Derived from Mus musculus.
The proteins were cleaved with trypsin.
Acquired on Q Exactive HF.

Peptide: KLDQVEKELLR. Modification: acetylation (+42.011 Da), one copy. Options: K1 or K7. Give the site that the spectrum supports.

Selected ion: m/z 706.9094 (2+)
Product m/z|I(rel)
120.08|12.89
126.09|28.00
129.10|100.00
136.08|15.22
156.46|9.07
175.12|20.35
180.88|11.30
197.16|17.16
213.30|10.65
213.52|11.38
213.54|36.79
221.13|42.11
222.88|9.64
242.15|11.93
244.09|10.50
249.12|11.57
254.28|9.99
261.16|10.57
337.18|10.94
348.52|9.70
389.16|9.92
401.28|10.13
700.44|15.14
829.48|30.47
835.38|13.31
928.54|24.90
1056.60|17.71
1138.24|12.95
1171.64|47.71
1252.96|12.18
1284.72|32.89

The assignment to K7 agrees with y6 at 829.48, y9 at 1171.64 and y10 at 1284.72, while the assignment to K1 does not. So it is K7: KLDQVEK[Acetyl]ELLR.

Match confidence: confident
Fragment assignments: 126.09 imm(K(ac)-NH3), 175.12 y1, 401.28 y3, 700.44 y5, 829.48 y6, 928.54 y7, 1056.60 y8, 1171.64 y9, 1284.72 y10